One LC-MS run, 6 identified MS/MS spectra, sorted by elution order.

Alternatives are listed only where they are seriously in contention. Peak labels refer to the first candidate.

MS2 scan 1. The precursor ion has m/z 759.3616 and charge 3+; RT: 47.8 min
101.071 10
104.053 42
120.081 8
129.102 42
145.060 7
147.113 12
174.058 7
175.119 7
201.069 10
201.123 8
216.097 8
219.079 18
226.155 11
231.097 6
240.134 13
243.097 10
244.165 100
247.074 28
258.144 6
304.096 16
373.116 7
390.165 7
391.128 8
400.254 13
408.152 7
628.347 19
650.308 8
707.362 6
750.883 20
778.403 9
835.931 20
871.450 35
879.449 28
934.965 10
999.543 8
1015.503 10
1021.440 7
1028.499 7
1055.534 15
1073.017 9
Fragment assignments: 147.113 = y1+ +K, 244.165 = y2+ +P, 400.254 = y4+ +GV, 258.144 = y5++ +D, 871.450 = y9+, 999.543 = y10+ +K, 707.362 = y14++, 750.883 = y15++ +S, 835.931 = y17++ +GI, 879.449 = y18++ +S, 1015.503 = y21++ +GSQ, 1073.017 = y22++ +D, 247.074 = b2+ +MD, 304.096 = b3+ +G, 391.128 = b4+ +S, 129.102 = y1-H2O+, 226.155 = y2-H2O+, 934.965 = y19-NH3++, 373.116 = b4-H2O+, 219.079 = a2+, 145.060 = internal GS, 201.123 = internal IS, 216.097 = internal SQ, 101.071 = Imm-Q, 104.053 = Imm-M
Interpretation: MDGSQSGISADVEKPSATDGVPK
Certainty: very strong
Explained intensity: 77%
Neutral mass: 2275.063 Da

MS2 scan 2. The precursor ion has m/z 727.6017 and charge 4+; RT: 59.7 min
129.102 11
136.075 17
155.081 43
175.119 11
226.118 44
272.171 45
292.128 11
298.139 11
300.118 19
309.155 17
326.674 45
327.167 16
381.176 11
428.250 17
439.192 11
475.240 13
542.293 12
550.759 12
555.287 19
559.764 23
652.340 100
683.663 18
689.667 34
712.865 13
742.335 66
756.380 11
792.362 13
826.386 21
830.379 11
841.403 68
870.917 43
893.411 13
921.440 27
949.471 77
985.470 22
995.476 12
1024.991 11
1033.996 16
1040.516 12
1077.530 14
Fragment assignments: 175.119 = y1+ +R, 272.171 = y2+ +P, 555.287 = y5+ +PGE, 652.340 = y6+ +P, 326.674 = y6++, 949.471 = y9+ +PAE, 475.240 = y9++, 1077.530 = y10+ +Q, 712.865 = y13++ +PHL, 756.380 = y14++ +S, 870.917 = y17++ +GGD, 921.440 = y18++ +T, 985.470 = y20++ +GA, 1033.996 = y21++ +P, 689.667 = y21+++, 300.118 = b3+ +[+42.0106]-ADA, 742.335 = b7+, 841.403 = b8+ +V, 995.476 = b10+ +PG, 1024.991 = y21-H2O++, 155.081 = internal PG, 226.118 = internal QP, 298.139 = internal PAE, 327.167 = internal PGAT, 381.176 = internal EPPG, 428.250 = internal KAEV
Interpretation: [+42.0106]-ADANKAEVPGATGGDSPHLQPAEPPGEPR
Certainty: very strong
Explained intensity: 80%
Neutral mass: 2906.378 Da

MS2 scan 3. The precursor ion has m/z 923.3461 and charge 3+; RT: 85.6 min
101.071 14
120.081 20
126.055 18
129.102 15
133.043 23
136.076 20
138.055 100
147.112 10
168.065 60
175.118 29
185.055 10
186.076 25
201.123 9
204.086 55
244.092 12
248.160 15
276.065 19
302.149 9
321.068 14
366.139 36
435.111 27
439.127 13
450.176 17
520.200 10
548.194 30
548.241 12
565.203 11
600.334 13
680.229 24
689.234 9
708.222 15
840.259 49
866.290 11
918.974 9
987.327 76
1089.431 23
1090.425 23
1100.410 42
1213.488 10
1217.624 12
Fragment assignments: 175.118 = y1+ +R, 450.176 = y3+ +C[+57.0215]D, 565.203 = y4+ +D, 680.229 = y5+ +D, 840.259 = y6+ +C[+57.0215], 987.327 = y7+ +F, 1100.410 = y8+ +L, 1213.488 = y9+ +L, 321.068 = b2+ +C[+57.0215]C[+57.0215], 435.111 = b3+ +N, 548.194 = b4+ +I, 708.222 = b5+ +C[+57.0215], 866.290 = b7+ +GT, 133.043 = a1+, 520.200 = a4+, 244.092 = internal EN, 276.065 = internal C[+57.0215]D, 101.071 = Imm-Q, 120.081 = Imm-F
Interpretation: C[+57.0215]C[+57.0215]NIC[+57.0215]GTSENDDQLLFC[+57.0215]DDC[+57.0215]DR with an M+1 precursor
Certainty: strong
Explained intensity: 48%
Neutral mass: 2767.016 Da (M+1 peak)

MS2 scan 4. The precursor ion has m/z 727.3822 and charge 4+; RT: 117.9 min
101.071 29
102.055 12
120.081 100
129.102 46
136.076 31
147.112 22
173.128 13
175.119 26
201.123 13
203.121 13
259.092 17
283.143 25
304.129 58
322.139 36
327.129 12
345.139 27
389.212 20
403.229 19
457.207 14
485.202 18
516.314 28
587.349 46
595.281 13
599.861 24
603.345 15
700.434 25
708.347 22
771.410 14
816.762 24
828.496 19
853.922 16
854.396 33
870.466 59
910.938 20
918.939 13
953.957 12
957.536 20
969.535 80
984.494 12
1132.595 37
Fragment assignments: 175.119 = y1+ +R, 403.229 = y3+ +VE, 516.314 = y4+ +I, 587.349 = y5+ +A, 700.434 = y6+ +L, 828.496 = y7+ +Q, 957.536 = y8+ +E, 599.861 = y10++ +LK, 816.762 = y21+++, 345.139 = b3+ +DTQ, 595.281 = b5+ +LH, 854.396 = b15++, 910.938 = b16++ +L, 327.129 = b3-H2O+, 101.071 = Imm-Q, 102.055 = Imm-E
Interpretation: DTQLHLDDALRGQEDLKEQLAIVER with an M+1 precursor
Certainty: strong
Explained intensity: 35%
Neutral mass: 2905.500 Da (M+1 peak)

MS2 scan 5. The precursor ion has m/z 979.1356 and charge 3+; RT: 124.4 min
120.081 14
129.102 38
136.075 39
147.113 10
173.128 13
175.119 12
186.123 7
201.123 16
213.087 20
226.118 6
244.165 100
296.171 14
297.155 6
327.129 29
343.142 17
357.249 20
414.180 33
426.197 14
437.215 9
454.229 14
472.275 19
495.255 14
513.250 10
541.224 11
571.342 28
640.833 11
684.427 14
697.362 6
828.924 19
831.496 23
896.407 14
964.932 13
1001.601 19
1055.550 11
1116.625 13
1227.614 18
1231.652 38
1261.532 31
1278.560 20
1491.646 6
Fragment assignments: 147.113 = y1+ +K, 244.165 = y2+ +P, 357.249 = y3+ +I, 472.275 = y4+ +D, 571.342 = y5+ +V, 684.427 = y6+ +I, 831.496 = y7+ +F, 1001.601 = y9+ +GL, 1116.625 = y10+ +D, 1231.652 = y11+ +D, 828.924 = y15++, 697.362 = b7+, 1278.560 = b12+, 129.102 = y1-H2O+, 296.171 = b3-H2O+, 297.155 = b3-NH3+, 896.407 = b9-NH3+, 1261.532 = b12-NH3+, 186.123 = internal GK, 213.087 = internal DP, 226.118 = internal PQ, 327.129 = internal PDN, 426.197 = internal PDNV, 541.224 = internal PDNVD, 120.081 = Imm-F, 136.075 = Imm-Y
Interpretation: QGKPQSATDYSDPDNVDDGLFIVDIPK with an M+1 precursor
Certainty: strong
Explained intensity: 74%
Neutral mass: 2934.385 Da (M+1 peak)

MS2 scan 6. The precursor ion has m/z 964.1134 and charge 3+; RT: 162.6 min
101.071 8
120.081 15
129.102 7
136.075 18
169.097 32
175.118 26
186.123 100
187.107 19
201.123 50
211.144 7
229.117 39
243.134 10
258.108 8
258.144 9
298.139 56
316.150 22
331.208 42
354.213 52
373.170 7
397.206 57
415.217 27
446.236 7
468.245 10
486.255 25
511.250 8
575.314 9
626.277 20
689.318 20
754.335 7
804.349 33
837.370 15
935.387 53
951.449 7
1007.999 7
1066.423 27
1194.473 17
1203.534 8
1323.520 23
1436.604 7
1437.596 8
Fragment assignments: 175.118 = y1+ +R, 331.208 = y3+ +GV, 446.236 = y4+ +D, 689.318 = y6+ +QD, 804.349 = y7+ +D, 935.387 = y8+ +M, 1066.423 = y9+ +M, 1194.473 = y10+ +Q, 1323.520 = y11+ +E, 1436.604 = y12+ +L, 229.117 = b2+ +DI, 316.150 = b3+ +S, 415.217 = b4+ +V, 486.255 = b5+ +A, 298.139 = b3-H2O+, 397.206 = b4-H2O+, 468.245 = b5-H2O+, 201.123 = a2+, 169.097 = internal AP, 187.107 = internal SV, 211.144 = internal PL, 243.134 = internal LE, 258.108 = internal EQ, 258.144 = internal SVA, 511.250 = internal PLNAD, 626.277 = internal PLNADD, 101.071 = Imm-Q, 1437.596 = y12+ isotope
Interpretation: DISVAPLNADDQTLLEQMMDQDDGVR with an M+1 precursor
Certainty: strong
Explained intensity: 73%
Neutral mass: 2889.318 Da (M+1 peak)

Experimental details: Taxon: Homo sapiens. Experimental condition: method: strong cation exchange fractionation; extract: strong cation exchange peptide fraction; fraction: SCX fraction 3. Protease for the digest: trypsin. Fragmentation | HCD.